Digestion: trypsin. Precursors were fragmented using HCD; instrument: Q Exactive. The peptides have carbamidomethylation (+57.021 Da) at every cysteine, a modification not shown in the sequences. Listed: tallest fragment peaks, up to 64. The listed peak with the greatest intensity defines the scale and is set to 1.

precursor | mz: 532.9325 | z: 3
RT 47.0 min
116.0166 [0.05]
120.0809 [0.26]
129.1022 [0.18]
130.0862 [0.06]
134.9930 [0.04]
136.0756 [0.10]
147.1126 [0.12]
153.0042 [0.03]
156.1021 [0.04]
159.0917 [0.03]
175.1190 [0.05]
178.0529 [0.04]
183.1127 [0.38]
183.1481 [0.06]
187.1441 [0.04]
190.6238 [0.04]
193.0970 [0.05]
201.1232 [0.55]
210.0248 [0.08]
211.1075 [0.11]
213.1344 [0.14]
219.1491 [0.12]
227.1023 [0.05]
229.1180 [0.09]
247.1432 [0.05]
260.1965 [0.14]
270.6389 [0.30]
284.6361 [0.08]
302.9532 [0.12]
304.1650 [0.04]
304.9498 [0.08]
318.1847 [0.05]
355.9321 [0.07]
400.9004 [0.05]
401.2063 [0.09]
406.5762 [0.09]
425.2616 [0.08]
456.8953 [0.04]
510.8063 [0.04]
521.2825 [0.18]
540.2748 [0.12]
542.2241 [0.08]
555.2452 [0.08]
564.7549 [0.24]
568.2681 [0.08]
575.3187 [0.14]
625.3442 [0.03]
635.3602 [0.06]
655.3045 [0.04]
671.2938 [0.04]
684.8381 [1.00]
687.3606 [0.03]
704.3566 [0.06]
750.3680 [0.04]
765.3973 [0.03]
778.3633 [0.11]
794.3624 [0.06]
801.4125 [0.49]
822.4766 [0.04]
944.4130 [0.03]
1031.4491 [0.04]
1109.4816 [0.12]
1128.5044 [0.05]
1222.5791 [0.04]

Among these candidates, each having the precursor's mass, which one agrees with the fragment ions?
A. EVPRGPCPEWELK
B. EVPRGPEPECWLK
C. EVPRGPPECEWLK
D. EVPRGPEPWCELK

Chosen: A (EVPRGPCPEWELK). Count of matched b and y ions: 8 for A, 5 for B, 5 for C and 5 for D.

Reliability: 0.99
Annotated peaks: [(147.1126, "y1"), (260.1965, "y2"), (575.3187, "y4"), (704.3566, "y5"), (801.4125, "y6"), (401.2063, "y6^2+"), (684.8381, "y11^2+"), (456.8953, "y11^3+"), (229.1180, "b2"), (129.1022, "y1-18"), (130.0862, "y1-17"), (944.4130, "y7-17"), (211.1075, "b2-18"), (521.2825, "b5-18"), (778.3633, "b7-18"), (201.1232, "a2"), (227.1023, "internal-PE"), (542.2241, "internal-PEWE"), (568.2681, "internal-PRGPC"), (655.3045, "internal-PEWEL"), (159.0917, "W immonium")]